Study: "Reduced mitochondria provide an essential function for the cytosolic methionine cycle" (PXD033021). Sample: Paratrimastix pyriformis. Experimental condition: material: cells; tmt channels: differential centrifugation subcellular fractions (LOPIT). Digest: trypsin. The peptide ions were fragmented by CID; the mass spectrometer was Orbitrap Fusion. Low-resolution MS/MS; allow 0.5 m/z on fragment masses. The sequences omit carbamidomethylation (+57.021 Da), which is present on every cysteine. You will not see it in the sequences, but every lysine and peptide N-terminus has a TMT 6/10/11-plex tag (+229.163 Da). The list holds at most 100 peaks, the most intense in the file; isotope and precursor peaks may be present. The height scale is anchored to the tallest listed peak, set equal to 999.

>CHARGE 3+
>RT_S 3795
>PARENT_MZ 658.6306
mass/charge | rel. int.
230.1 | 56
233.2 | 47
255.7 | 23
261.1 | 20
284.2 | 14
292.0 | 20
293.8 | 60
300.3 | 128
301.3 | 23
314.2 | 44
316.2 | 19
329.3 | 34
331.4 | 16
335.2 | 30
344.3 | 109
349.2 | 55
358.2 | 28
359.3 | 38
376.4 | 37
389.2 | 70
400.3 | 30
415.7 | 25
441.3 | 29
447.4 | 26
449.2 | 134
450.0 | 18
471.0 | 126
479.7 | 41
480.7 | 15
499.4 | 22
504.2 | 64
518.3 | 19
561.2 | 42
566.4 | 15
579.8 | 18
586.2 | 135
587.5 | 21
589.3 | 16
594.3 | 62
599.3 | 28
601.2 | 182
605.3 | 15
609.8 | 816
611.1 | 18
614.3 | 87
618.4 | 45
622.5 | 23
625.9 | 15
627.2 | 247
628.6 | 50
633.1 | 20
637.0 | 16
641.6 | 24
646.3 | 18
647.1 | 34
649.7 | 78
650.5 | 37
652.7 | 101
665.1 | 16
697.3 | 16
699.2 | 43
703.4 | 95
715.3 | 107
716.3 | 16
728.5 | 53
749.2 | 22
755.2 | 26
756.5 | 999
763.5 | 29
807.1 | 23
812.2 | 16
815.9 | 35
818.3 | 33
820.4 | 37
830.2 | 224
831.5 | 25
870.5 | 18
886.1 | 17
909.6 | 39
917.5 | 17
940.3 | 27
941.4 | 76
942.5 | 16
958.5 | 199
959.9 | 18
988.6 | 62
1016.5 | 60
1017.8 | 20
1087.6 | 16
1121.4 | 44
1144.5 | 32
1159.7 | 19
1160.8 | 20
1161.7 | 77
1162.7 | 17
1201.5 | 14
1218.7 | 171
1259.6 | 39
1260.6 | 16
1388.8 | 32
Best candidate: NPWEPYQDEHNCR (0.99)
Modifications: only the fixed ones
Chemical formula: C82[13C]4H121N24[15N]O27S
Backbone bonds with an ion: 11 of 12
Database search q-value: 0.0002
Organism: Paratrimastix pyriformis
Residues the ladder does not order: C12-R13
Fragment matches:
* 756.5 = b(4)
* 609.8 = y(9)(2+)
* 627.2 = b(3)
* 830.2 = y(6)
* 958.5 = y(7)
* 601.2 = y(9)-H2O(2+) or y(9)-NH3(2+)
* 1218.7 = y(9)
* 586.2 = y(4)
* 449.2 = y(3)
* 471.0 = y(7)-H2O(2+) or y(7)-NH3(2+)
* 344.3 = b(1)
* 715.3 = y(5)
* 652.7 = p-H2O(3+)
* 1016.5 = b(6)
* 1121.4 = y(8)
* 561.2 = y(8)(2+)
* 479.7 = y(7)(2+)
* 1259.6 = b(8)
* 820.4 = b(11)(2+)
* 815.9 = y(12)(2+)
* 1144.5 = b(7)
* 1388.8 = b(9)
* 335.2 = y(2)
* 441.3 = b(2)
* 763.5 = b(10)(2+)
* 415.7 = y(6)(2+)
* 1260.6 = b(8) 13C
* 716.3 = y(5) 13C